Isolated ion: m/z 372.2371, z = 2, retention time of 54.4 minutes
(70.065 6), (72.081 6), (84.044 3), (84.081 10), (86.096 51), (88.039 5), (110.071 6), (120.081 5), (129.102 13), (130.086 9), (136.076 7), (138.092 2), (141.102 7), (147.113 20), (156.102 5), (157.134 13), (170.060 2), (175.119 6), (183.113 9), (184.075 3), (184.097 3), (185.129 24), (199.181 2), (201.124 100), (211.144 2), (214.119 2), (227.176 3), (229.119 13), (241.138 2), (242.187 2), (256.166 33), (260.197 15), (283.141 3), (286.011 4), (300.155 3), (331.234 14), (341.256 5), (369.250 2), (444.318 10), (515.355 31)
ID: DLALAIK, 95%
Error: +1.0 ppm | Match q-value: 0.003 | Observed mass: 742.460 Da | Order taken from the database: D1-L2
Identified fragments:
201.124 a2
86.096 Imm-L/I
256.166 ALA internal
515.355 y5
185.129 LA internal
147.113 y1
260.197 y2
331.234 y3
129.102 y1-H2O
157.134 LA-CO internal
229.119 b2
84.081 Imm-K-NH3
444.318 y4
130.086 y1-NH3
88.039 a1
300.155 b3
369.250 LALA internal
242.187 y2-H2O

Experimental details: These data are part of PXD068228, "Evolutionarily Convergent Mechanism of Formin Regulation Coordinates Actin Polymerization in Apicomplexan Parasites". Source organism: Toxoplasma gondii ME49. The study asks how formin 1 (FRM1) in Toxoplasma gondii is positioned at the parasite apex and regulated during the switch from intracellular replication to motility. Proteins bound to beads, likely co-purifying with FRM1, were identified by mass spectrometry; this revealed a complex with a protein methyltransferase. Sample conditions: strain: ME49; extract: in-gel tryptic digest. Protease used: trypsin. Data were collected on Orbitrap Eclipse.